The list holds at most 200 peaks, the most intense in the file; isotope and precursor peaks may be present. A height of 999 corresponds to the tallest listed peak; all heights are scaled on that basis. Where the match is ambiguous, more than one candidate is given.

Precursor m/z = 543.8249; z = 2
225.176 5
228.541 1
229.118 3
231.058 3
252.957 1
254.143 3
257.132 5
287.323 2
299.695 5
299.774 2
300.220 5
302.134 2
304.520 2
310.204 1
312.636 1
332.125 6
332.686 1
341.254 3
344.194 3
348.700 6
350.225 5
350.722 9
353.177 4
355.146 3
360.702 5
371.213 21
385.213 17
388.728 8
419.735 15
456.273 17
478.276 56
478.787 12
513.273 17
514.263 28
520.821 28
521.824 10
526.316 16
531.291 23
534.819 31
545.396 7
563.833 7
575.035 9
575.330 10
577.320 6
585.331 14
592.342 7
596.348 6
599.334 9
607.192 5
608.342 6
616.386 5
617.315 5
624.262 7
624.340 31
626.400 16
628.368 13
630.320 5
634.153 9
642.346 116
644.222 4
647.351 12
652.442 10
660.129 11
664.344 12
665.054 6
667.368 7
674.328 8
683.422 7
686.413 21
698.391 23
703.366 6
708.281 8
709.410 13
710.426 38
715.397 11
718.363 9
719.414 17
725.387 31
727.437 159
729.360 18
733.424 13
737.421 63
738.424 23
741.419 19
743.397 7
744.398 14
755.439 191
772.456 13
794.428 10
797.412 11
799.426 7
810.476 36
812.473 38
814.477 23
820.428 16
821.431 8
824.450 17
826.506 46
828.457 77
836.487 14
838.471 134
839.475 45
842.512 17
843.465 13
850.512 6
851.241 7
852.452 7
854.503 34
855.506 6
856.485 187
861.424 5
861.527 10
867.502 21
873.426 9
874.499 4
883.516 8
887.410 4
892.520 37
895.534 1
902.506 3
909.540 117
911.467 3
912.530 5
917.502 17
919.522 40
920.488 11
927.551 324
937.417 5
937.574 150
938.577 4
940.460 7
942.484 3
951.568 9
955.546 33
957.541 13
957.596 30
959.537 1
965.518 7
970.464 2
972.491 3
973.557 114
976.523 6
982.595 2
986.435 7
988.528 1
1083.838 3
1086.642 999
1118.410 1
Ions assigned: 1086.642 [parent], 927.551 [a8], 755.439 [b6], 856.485 [b7], 727.437 [a6], 838.471 [b7-H2O], 642.346 [b5], 737.421 [b6-H2O], 478.276 [b8²⁺], 839.475 [b7-H2O M+1], 955.546 [b8], 624.340 [b5-H2O], 534.819 [parent-H2O²⁺], 957.596 [y8], 514.263 [b4], 738.424 [b6-H2O M+1], 385.213 [b3], 419.735 [b7-H2O²⁺], 229.118 [b2]
Proposed peptides:
1. EVREKLTVL (firm, 99%)
PTMs: none
Formula: C48H87N13O15
Calculated mass: 1085.6445 Da
Precursor error: -8.5 ppm
Explained intensity: 59%
Source protein: Spectrin alpha chain, non-erythrocytic 1 (SPTAN1, Q13813)
Residues: 437-445
Taxon: Homo sapiens
Measured neutral mass: 1085.635 Da
Order not fixed by the main ion series: none

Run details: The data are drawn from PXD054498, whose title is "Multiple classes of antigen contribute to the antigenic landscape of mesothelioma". Source species: Homo sapiens. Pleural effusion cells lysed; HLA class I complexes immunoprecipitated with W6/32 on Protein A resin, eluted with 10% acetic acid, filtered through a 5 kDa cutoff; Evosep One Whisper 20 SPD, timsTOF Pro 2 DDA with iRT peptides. Recorded for this sample: material: pleural effusion cells; clinical group: epithelioid malignant pleural mesothelioma; extract: HLA class I peptides (W6/32 immunoprecipitation). These are peptides measured without any protease digest. MS used: Bruker Daltonics timsTOF series.